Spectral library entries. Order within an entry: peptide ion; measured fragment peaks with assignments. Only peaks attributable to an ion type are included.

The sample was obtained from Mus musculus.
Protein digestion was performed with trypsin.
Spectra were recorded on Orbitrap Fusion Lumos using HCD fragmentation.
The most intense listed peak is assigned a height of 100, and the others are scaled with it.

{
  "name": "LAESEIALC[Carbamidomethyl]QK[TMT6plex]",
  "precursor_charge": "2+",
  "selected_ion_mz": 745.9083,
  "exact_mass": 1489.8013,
  "mz": [157.133, 185.128, 199.071, 201.087, 217.082, 230.170, 243.134, 270.108, 288.119, 312.155, 314.171, 328.114, 330.166, 346.124, 376.276, 383.192, 401.203, 417.162, 487.308, 502.252, 504.334, 512.235, 530.246, 664.365, 777.449, 848.487, 961.571, 1090.614, 1177.647],
  "i": [20, 28, 10, 9, 22, 40, 6, 11, 8, 11, 12, 14, 12, 10, 52, 17, 10, 9, 7, 6, 36, 11, 8, 89, 69, 100, 27, 9, 12],
  "ion": ["a2", "b2", "int ES-H2O", "int AE", "int ES", "tag ion", "int EI", "int AES-H2O", "int AES", "int SEI-H2O", "b3", "int ESE-H2O", "int SEI", "int ESE", "y1", "b4-H2O", "b4", "int AESE", "y2-NH3", "a5", "y2", "b5-H2O", "b5", "y3", "y4", "y5", "y6", "y7", "y8"]
}
Est. probability: 0.99

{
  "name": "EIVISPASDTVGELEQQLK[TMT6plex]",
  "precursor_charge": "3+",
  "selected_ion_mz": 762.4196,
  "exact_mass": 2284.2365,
  "mz": [187.071, 201.123, 215.139, 225.123, 230.170, 240.098, 242.150, 243.134, 256.129, 258.108, 324.192, 342.202, 371.156, 371.193, 376.276, 489.360, 600.392, 617.419, 728.453, 745.478, 874.520, 987.604, 1173.668],
  "i": [7, 11, 37, 10, 24, 14, 8, 45, 10, 8, 10, 15, 13, 11, 100, 54, 12, 28, 11, 21, 16, 9, 19],
  "ion": ["int GE", "int IS", "a2", "b2-H2O", "tag ion", "int EQ-H2O", "int QL", "b2", "int SPA", "int EQ", "b3-H2O", "b3", "int PASD", "int LEQ", "y1", "y2", "y3-NH3", "y3", "y4-NH3", "y4", "y5", "y6", "y8"]
}
Est. probability: 0.99